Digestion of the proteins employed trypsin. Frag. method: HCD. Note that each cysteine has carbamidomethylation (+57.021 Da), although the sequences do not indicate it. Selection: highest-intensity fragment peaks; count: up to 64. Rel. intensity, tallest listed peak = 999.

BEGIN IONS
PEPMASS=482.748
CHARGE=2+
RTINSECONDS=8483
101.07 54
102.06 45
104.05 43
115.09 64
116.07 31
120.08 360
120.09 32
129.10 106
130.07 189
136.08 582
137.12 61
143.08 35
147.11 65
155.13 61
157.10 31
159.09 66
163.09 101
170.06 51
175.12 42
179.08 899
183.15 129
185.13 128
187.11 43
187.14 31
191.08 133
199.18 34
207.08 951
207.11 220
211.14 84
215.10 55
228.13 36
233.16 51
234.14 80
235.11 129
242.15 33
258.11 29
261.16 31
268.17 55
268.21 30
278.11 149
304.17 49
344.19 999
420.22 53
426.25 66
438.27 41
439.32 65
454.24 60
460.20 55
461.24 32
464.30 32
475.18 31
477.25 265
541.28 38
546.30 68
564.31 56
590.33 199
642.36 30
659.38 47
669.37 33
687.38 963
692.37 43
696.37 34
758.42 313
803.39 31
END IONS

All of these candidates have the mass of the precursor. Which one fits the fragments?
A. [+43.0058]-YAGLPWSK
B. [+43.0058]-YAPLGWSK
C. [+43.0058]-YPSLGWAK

Option B.

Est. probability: 0.99
Peaks accounted for:
y1-18: 129.10
Imm-Y: 136.08
y1: 147.11
Imm-W: 159.09
a1: 179.08
int PL-28: 183.15
b1: 207.08
int PL: 211.14
y2: 234.14
int PLG: 268.17
b2: 278.11
y6^2: 344.19
y3: 420.22
int PLGW: 454.24
y4: 477.25
int PLGWS: 541.28
y5: 590.33
y6-18: 669.37
y6: 687.38
y7: 758.42